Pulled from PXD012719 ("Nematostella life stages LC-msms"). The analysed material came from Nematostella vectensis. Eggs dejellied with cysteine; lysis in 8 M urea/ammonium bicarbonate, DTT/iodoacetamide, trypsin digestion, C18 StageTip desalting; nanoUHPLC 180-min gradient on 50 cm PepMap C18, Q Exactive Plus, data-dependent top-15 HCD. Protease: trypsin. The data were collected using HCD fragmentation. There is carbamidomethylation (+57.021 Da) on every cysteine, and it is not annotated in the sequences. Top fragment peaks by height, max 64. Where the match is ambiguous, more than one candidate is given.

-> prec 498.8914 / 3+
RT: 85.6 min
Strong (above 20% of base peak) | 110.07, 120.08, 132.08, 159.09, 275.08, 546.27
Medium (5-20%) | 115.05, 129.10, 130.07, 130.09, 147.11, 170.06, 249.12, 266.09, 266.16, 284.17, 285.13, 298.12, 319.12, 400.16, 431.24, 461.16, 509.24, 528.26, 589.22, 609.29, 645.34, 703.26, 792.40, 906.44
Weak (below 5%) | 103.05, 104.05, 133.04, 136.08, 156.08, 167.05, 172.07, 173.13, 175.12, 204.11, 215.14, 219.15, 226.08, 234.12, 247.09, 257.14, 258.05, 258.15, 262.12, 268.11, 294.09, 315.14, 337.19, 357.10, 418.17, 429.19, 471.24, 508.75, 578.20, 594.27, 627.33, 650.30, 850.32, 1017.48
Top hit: NCWQNFVDFHK
Match confidence: near certain
Modified residues: only the fixed ones
Mass error: +0.9 ppm
Matched intensity: 72%
Bonds covered: 9 of 10
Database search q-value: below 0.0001
Protein match: Cytochrome c oxidase subunit (NEMVEDRAFT_v1g236414, A7RJL7)
Organism: Nematostella vectensis
Observed mass: 1493.652 Da
Stretches of unproven order: N1-C2
What each peak is: 110.07 = H immonium | 120.08 = F immonium | 129.10 = y1-H2O | 130.09 = y1-NH3 | 133.04 = C(cam) immonium | 147.11 = y1 | 159.09 = W immonium | 234.12 = internal NF-CO | 247.09 = a2 | 257.14 = internal FH-CO | 258.05 = b2-NH3 | 262.12 = internal NF | 266.16 = y2-H2O | 275.08 = b2 | 284.17 = y2 | 285.13 = internal FH | 315.14 = internal WQ | 400.16 = internal DFH | 429.19 = internal WQN | 431.24 = y3 | 461.16 = b3 | 508.75 = y8-H2O++ | 509.24 = y8-NH3++ | 528.26 = y4-H2O | 546.27 = y4 | 589.22 = b4 | 627.33 = y5-H2O | 645.34 = y5 | 703.26 = b5 | 792.40 = y6 | 850.32 = b6 | 906.44 = y7 | 1017.48 = y8-NH3